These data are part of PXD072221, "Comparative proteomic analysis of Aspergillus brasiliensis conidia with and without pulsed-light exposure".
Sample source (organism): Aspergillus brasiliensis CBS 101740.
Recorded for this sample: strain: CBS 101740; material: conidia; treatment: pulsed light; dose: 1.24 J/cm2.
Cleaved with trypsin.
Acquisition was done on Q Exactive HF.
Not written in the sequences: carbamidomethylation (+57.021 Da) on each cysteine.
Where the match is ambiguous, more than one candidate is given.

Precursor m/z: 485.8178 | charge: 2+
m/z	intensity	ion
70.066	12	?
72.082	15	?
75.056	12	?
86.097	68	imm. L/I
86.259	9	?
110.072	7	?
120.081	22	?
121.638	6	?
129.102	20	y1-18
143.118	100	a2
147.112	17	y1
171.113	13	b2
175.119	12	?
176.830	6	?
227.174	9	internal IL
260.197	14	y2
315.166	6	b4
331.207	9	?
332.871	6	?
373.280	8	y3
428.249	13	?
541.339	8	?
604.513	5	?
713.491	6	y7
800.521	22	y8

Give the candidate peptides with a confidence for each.
1) GISGGILILK, probability 99%

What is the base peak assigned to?
m/z 143.118: a2, the first 2 residues (GI), charge 1+, minus CO.

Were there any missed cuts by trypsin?
Missed sites: 0.

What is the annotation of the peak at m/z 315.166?
m/z 315.166 is assigned as b4, that is, the first 4 residues (GISG), charge 1+.